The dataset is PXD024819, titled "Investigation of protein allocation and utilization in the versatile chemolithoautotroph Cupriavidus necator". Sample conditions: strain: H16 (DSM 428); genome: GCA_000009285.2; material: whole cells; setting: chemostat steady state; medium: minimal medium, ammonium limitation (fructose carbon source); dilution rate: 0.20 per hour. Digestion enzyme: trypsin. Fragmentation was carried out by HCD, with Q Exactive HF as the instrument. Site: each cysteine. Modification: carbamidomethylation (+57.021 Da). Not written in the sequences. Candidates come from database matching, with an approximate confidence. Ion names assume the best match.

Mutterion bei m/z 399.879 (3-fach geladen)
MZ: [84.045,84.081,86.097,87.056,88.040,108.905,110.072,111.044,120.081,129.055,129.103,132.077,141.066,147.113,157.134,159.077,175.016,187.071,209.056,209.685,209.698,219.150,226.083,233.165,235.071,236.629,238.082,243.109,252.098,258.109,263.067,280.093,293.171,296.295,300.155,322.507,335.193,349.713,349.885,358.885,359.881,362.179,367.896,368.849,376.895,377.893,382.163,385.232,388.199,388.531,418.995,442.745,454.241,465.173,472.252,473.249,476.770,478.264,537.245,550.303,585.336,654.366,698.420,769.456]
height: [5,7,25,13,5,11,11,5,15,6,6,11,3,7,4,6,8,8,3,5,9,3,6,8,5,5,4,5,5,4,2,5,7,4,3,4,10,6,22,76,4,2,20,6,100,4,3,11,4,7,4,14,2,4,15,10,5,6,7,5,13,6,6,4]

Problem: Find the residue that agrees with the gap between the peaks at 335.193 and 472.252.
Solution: Gap 137.059: histidine (H), residue mass 137.059.

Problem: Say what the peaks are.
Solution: y1 147.113, y3 335.193, y4 472.252, y4^2 236.629, y5 585.336, y5^2 293.171, y6 698.420, y6^2 349.713, y7 769.456, y7^2 385.232, y8^2 442.745, y9^2 478.264, b2 243.109, y1-H2O 129.103, y4-H2O 454.241, b2-NH3 226.083, a1 87.056, internal ADA 258.109, internal DAL 300.155, imm Q-NH3 84.045, imm K-NH3 84.081, imm L/I 86.097, imm D 88.040, imm H 110.072

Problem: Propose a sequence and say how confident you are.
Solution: NQADALIHSTK [0.99]

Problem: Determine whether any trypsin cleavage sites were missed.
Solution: It has none.

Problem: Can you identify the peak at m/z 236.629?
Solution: That peak, m/z 236.629, is y4^2: the last 4 residues (HSTK), charge 2+.